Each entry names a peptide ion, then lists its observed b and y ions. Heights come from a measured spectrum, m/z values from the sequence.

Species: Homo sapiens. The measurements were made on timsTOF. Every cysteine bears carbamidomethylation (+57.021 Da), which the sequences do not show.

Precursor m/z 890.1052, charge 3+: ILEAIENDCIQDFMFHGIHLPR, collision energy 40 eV
227.175	26	b2
356.218	50	b3
427.255	100	b4
522.315	43	y4
540.339	12	b5
554.298	25	y9^2+
627.832	78	y10^2+
635.399	29	y5
692.420	11	y6
749.375	46	y12^2+
805.917	46	y13^2+
829.479	68	y7
885.932	54	y14^2+
943.445	68	y15^2+
1000.467	42	y16^2+
1064.988	42	y17^2+
1121.530	42	y18^2+
1157.049	24	y19^2+
1221.570	24	y20^2+
1254.656	36	y10

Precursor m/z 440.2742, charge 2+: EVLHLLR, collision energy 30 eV
288.203	20	y2
401.287	100	y3
479.261	36	b4
538.346	47	y4
651.430	67	y5
750.498	33	y6

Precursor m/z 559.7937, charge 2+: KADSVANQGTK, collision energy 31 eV
501.267	41	b5
572.304	20	b6
618.321	71	y6
717.389	36	y7
804.421	79	y8
919.448	100	y9
972.474	61	b10
990.485	57	y10

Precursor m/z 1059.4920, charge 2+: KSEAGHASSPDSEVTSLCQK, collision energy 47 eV
435.202	28	y3
610.294	34	b6
635.318	41	y5
681.331	100	b7
855.396	22	b9
1051.509	34	y9
1263.589	28	y11

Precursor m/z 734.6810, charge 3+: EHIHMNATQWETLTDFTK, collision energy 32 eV
381.671	67	b6^2+
417.190	70	b7^2+
531.743	81	b9^2+
570.782	61	y9^2+
611.304	49	y5
624.783	69	b10^2+
634.812	44	y10^2+
648.292	75	b5
685.335	39	y11^2+
689.304	100	b11^2+
724.388	73	y6
739.828	43	b12^2+
796.370	8	b13^2+
825.435	79	y7
833.372	35	b7
846.894	38	b14^2+
904.407	53	b15^2+
934.420	51	b8
954.478	78	y8
1036.997	18	y17^2+
1062.479	43	b9
1140.557	19	y9
1268.616	9	y10
1369.663	49	y11

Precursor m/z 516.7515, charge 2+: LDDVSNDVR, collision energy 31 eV
229.118	44	b2
274.187	92	y2
344.145	20	b3
443.214	6	b4
590.289	100	y5
689.358	47	y6
759.316	26	b7
804.385	38	y7
919.412	51	y8